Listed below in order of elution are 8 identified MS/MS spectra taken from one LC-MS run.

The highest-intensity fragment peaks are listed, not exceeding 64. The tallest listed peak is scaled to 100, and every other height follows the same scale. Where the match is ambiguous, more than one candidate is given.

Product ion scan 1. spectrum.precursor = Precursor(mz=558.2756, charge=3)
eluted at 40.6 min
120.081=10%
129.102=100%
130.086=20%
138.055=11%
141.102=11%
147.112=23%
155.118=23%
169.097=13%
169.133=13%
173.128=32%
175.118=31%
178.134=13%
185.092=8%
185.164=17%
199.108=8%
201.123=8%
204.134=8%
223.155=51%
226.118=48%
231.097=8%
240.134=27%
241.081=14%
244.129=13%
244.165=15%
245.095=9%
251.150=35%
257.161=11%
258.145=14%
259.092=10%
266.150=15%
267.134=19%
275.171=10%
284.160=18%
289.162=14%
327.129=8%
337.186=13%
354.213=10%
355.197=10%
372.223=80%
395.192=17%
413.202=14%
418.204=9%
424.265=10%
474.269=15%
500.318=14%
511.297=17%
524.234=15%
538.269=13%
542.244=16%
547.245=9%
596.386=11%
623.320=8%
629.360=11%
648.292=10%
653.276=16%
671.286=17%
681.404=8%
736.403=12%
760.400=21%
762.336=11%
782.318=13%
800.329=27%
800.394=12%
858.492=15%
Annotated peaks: y1-H2O = 129.102, y1-NH3 = 130.086, y1 = 147.112, y2-H2O = 257.161, y2-NH3 = 258.145, b2-H2O = 266.150, b2-NH3 = 267.134, y2 = 275.171, b2 = 284.160, y3-H2O = 354.213, y3-NH3 = 355.197, y3 = 372.223, b3-H2O = 395.192, b3 = 413.202, y4 = 500.318, b4-H2O = 524.234, b4 = 542.244, y5 = 629.360, b5-H2O = 653.276, b5 = 671.286, y6 = 760.400, b6-H2O = 782.318, b6 = 800.329
Leading candidate: (+26)-EKEEEELMEKPQK
Reliability: probable
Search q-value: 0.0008; Stretches of unproven order: E1-K2

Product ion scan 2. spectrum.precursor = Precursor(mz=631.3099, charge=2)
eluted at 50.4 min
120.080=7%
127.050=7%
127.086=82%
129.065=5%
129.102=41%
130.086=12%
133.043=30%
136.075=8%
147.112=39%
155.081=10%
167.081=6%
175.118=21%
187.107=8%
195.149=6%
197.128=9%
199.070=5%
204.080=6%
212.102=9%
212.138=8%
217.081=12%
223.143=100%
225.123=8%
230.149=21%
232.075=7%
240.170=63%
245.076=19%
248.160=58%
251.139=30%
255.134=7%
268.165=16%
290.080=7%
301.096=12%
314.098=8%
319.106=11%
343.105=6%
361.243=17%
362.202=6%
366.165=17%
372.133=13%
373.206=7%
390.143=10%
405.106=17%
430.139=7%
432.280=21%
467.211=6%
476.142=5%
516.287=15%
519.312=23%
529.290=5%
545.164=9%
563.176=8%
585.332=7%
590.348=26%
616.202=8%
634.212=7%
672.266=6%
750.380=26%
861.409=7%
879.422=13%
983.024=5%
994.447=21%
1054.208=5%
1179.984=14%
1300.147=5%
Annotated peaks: a1 = 127.086, y1-H2O = 129.102, y1-NH3 = 130.086, Imm-C(cam) = 133.043, y1 = 147.112, b1 = 155.081, int(C(cam)A-CO) = 204.080, int(DE-CO) = 217.081, y2-H2O = 230.149, int(C(cam)A) = 232.075, a2 = 240.170, int(DE) = 245.076, y2 = 248.160, b2-NH3 = 251.139, b2 = 268.165, int(EC(cam)) = 290.080, int(C(cam)AS-H2O) = 301.096, int(C(cam)AS) = 319.106, y3 = 361.243, b3-NH3 = 366.165, int(SAIT) = 373.206, int(C(cam)ASA) = 390.143, int(DEC(cam)) = 405.106, y4 = 432.280, int(DEC(cam)A) = 476.142, y5 = 519.312, y6 = 590.348, b5 = 672.266, y7 = 750.380, y8-H2O = 861.409, y8 = 879.422, y9 = 994.447
Leading candidate: (+26)-QLDEC(cam)ASAITK
Reliability: probable
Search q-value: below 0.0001; Stretches of unproven order: none

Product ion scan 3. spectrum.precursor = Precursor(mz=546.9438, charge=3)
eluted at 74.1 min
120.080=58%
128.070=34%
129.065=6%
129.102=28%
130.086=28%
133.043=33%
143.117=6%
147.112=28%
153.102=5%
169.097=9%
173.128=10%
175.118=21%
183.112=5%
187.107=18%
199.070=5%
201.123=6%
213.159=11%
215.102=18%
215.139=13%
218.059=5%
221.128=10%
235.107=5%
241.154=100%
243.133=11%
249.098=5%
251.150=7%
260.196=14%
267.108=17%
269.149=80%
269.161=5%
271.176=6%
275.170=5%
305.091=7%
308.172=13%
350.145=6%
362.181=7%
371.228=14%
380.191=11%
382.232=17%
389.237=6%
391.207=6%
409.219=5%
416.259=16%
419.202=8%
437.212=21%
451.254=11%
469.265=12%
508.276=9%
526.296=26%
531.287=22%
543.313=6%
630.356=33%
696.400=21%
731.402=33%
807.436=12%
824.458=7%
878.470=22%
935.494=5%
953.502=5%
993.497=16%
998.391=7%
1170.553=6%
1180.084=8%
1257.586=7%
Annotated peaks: y1-H2O = 129.102, y1-NH3 = 130.086, Imm-C(cam) = 133.043, y1 = 147.112, int(LS-CO) = 173.128, int(LS-H2O) = 183.112, int(LS) = 201.123, int(EL-CO) = 215.139, int(GC(cam)) = 218.059, a2 = 241.154, int(EL) = 243.133, int(HE-H2O) = 249.098, int(LH) = 251.150, y2 = 260.196, int(HE) = 267.108, b2 = 269.149, int(SGC(cam)) = 305.091, int(GLH) = 308.172, int(LHE-H2O) = 362.181, y3-H2O = 371.228, int(LHE) = 380.191, b3 = 382.232, y3 = 389.237, int(GLHE) = 437.212, b4-H2O = 451.254, b4 = 469.265, b5-H2O = 508.276, y6 = 696.400, y7-NH3 = 807.436, y7 = 824.458, y8-H2O = 935.494, y8 = 953.502, y10 = 1170.553, y11 = 1257.586
Leading candidate: (+26)-LELSGC(cam)EQGLHEIK
Reliability: probable
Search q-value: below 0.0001; Stretches of unproven order: L1-E2, G5-C6, G9-H11

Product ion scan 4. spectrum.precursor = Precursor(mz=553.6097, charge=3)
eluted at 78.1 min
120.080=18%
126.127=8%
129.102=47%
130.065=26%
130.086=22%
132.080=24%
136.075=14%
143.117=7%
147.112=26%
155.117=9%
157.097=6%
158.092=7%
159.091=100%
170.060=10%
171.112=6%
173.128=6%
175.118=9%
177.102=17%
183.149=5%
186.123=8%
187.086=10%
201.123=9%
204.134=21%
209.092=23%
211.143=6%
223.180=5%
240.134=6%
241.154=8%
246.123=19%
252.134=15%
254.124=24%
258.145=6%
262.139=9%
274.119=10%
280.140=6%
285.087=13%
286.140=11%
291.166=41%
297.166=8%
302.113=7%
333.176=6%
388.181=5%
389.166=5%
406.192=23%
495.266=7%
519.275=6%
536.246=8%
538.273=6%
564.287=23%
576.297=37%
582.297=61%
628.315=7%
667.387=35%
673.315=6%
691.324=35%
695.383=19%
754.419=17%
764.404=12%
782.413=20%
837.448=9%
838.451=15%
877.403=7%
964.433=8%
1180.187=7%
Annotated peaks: y1-H2O = 129.102, y1-NH3 = 130.086, int(GL-CO) = 143.117, y1 = 147.112, Imm-W = 159.091, int(GL) = 171.112, int(SI-CO) = 173.128, y2-H2O = 186.123, int(SI) = 201.123, y2 = 204.134, int(SW-CO) = 246.123, int(SW) = 274.119, b2-NH3 = 280.140, int(PTS) = 286.140, y3 = 291.166, b2 = 297.166, int(WD) = 302.113, y4-H2O = 388.181, y4-NH3 = 389.166, y4 = 406.192, b4 = 495.266, y5 = 519.275, b5-H2O = 564.287, y6 = 576.297, b5 = 582.297, a6 = 667.387, y7-H2O = 673.315, y7 = 691.324, b6 = 695.383, a7 = 754.419, b7-H2O = 764.404, b7 = 782.413, y8 = 877.403, y9 = 964.433
Leading candidate: (+26)-NRPTSISWDGLDSGK
Reliability: probable
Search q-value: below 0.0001; Stretches of unproven order: N1-R2, P3-T4

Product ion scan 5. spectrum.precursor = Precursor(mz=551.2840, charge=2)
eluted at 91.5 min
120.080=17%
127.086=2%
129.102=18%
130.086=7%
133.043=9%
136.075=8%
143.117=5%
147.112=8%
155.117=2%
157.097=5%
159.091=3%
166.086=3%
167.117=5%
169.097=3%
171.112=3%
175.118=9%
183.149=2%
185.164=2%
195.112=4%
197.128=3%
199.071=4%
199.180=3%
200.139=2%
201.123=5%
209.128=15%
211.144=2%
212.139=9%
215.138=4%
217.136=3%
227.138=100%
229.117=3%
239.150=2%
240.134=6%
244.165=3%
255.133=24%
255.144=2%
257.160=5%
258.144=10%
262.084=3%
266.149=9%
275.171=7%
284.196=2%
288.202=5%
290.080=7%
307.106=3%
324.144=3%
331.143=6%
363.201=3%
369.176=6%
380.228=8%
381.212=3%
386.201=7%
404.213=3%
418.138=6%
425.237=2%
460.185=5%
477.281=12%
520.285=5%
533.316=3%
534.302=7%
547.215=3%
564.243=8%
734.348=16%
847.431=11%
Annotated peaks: y1-H2O = 129.102, y1-NH3 = 130.086, Imm-C(cam) = 133.043, int(LG-CO) = 143.117, y1 = 147.112, int(LG) = 171.112, a2 = 227.138, b2 = 255.133, y2-H2O = 257.160, y2-NH3 = 258.144, int(C(cam)E-CO) = 262.084, y2 = 275.171, int(LLG) = 284.196, int(C(cam)E) = 290.080, int(GLC(cam)) = 331.143, y3-H2O = 386.201, y3 = 404.213, int(C(cam)EQ) = 418.138, b4 = 425.237, int(GLC(cam)E) = 460.185, y4-NH3 = 547.215, y4 = 564.243, y6 = 734.348, y7 = 847.431
Leading candidate: (+26)-DLLGLC(cam)EQK
Reliability: probable
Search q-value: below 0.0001; Stretches of unproven order: D1-L2

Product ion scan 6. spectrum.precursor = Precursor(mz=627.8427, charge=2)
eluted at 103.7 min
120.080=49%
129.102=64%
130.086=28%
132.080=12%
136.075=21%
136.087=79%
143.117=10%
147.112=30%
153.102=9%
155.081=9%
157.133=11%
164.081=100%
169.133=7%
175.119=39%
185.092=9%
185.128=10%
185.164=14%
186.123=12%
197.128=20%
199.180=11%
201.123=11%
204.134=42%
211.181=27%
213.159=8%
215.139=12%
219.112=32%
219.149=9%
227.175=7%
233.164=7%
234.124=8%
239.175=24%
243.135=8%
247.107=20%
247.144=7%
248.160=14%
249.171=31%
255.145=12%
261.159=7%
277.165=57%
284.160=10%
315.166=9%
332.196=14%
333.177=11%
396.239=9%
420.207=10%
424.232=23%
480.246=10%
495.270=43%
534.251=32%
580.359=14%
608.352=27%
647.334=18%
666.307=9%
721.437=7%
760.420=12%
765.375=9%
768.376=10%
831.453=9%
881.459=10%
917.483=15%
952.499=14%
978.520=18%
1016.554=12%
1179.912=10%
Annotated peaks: Imm-F = 120.080, y1-H2O = 129.102, y1-NH3 = 130.086, a1 = 136.087, y1 = 147.112, int(AI-CO) = 157.133, b1 = 164.081, int(AI) = 185.128, y2-H2O = 186.123, int(IL-CO) = 199.180, y2 = 204.134, int(FA) = 219.112, int(IL) = 227.175, int(LF-CO) = 233.164, a2 = 249.171, int(LF) = 261.159, b2 = 277.165, y3-H2O = 315.166, int(LFA) = 332.196, y3 = 333.177, a3 = 396.239, y4 = 420.207, b3 = 424.232, b4 = 495.270, y6 = 534.251, a5 = 580.359, b5 = 608.352, y7 = 647.334, b6 = 721.437, y8 = 760.420, y9 = 831.453, y10 = 978.520
Leading candidate: (+26)-HLFAILGGSEGK
Reliability: probable
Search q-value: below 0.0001; Stretches of unproven order: none

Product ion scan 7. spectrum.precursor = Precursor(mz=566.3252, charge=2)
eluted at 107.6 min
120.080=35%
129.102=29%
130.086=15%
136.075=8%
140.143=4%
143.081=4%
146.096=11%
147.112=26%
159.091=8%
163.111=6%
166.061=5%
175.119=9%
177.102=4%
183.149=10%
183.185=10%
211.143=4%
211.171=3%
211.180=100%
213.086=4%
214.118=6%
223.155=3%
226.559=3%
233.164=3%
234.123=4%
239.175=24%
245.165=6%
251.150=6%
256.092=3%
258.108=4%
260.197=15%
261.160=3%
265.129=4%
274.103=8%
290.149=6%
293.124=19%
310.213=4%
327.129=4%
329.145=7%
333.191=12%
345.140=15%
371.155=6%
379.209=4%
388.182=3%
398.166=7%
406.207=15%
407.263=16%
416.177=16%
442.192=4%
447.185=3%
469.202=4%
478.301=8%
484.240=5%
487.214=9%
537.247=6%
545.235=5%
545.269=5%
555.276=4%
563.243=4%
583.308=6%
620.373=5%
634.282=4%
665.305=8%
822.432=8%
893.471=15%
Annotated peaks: Imm-F = 120.080, y1-H2O = 129.102, y1-NH3 = 130.086, int(AA) = 143.081, y1 = 147.112, a2 = 211.180, int(AAA) = 214.118, int(FL-CO) = 233.164, b2 = 239.175, int(ASD-H2O) = 256.092, int(DAA) = 258.108, y2 = 260.197, int(FL) = 261.160, int(ASD) = 274.103, int(AAF) = 290.149, b3 = 310.213, int(DAAA) = 329.145, int(ASDA) = 345.140, y3 = 407.263, y4 = 478.301, b6 = 583.308, y6 = 620.373, y8 = 822.432, y9 = 893.471
Leading candidate: (+26)-VLASDAAAFLK
Reliability: probable
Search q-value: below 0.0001; Stretches of unproven order: V1-L2, S4-D5

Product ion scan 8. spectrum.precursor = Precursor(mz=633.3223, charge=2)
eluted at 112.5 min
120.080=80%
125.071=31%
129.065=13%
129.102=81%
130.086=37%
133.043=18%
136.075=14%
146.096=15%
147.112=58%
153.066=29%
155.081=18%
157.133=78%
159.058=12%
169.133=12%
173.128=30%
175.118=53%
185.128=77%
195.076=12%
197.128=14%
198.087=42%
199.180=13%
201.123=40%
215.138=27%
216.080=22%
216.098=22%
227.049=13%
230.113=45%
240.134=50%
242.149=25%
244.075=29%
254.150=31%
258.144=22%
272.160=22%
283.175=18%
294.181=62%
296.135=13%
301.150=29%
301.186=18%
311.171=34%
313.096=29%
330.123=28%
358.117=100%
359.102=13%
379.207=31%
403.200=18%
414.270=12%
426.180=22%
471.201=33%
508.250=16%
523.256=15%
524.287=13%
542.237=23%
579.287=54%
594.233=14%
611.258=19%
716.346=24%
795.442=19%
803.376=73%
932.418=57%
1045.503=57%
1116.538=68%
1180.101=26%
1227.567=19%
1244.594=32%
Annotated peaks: Imm-F = 120.080, y1-H2O = 129.102, y1-NH3 = 130.086, Imm-C(cam) = 133.043, y1 = 147.112, a1 = 159.058, a2 = 216.080, b2 = 244.075, int(IAS-H2O) = 254.150, int(IAS) = 272.160, y2 = 294.181, a3 = 330.123, b3 = 358.117, int(ASIM) = 403.200, b4 = 471.201, y4 = 524.287, b5 = 542.237, b6-H2O = 611.258, y7 = 795.442
Leading candidate: (+26)-C(cam)GNIASIMVFK
Reliability: probable
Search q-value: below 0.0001; Stretches of unproven order: C1-G2, S6-I7, M8-V9

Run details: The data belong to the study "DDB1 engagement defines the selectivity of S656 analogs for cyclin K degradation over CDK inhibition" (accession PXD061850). The origin of the sample is Homo sapiens. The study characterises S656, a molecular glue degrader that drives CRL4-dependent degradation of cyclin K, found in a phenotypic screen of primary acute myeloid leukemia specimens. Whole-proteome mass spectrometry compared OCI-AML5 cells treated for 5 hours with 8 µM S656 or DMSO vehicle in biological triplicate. Sample conditions: strain: OCI-AML5; material: cells. The digest was prepared with trypsin. Tandem mass spectra were obtained on Q Exactive HF by means of HCD fragmentation.